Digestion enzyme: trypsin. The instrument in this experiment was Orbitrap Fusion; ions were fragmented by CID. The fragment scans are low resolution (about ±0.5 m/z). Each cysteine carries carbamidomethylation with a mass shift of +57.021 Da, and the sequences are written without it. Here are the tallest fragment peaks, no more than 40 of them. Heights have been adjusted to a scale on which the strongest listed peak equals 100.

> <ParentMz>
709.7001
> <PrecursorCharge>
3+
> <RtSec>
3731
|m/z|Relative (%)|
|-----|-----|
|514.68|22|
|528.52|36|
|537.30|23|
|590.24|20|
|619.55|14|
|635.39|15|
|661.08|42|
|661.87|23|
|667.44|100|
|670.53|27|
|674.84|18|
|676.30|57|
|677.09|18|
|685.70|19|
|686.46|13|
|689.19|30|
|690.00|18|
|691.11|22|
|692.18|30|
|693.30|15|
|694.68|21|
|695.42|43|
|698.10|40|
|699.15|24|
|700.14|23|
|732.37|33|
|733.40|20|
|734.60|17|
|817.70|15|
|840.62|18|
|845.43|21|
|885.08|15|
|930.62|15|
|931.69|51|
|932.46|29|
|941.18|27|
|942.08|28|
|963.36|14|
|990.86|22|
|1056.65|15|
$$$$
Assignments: nothing assigned
ID: unknown
Measured neutral mass: 2126.078 Da